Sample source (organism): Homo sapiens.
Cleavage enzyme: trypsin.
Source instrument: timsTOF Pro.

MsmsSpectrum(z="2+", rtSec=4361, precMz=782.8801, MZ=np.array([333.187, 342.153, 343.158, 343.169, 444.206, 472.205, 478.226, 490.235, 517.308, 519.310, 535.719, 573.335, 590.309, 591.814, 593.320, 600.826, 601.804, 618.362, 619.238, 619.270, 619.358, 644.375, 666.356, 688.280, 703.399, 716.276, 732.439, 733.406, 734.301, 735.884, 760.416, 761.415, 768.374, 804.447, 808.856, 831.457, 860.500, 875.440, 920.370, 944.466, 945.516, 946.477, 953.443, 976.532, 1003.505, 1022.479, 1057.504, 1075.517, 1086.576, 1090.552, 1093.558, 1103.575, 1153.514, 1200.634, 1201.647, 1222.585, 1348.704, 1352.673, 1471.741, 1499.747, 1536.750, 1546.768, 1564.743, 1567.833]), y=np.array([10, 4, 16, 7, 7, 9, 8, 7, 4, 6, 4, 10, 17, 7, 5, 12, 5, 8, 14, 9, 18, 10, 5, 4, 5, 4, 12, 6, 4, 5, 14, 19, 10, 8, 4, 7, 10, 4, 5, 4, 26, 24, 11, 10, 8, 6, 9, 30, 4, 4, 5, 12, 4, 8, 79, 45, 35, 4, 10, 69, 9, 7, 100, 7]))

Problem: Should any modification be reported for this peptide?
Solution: Modified: yes (propionamide on C11).

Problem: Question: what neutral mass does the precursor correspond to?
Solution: Using (m/z − 1.00728) × 2, the mass is 1563.746 Da.

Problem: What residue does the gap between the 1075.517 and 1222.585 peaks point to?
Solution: The gap comes to 147.068. The residue that fits is phenylalanine (F), residue mass 147.068.

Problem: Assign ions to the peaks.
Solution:
b3	343.158
b4	490.235
y4	590.309
b5	619.270
y5	703.399
b6-H2O	716.276
b6	734.301
y6	760.416
y7	831.457
y8	946.477
y9-H2O	1057.504
y9	1075.517
y10	1222.585
parent	1564.743

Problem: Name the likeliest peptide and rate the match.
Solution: {"NDIFEDAGILC[Propionamide]QR": 0.99}

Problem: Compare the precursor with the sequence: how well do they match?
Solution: The calculated value is m/z 782.8748, and the resulting error is +6.7 ppm.

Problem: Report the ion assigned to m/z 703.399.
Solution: m/z 703.399: y5, the last 5 residues (ILCQR), charge 1+.

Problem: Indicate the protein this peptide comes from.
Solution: Exocyst complex component 5 (EXOC5, O00471), residues 244 to 256.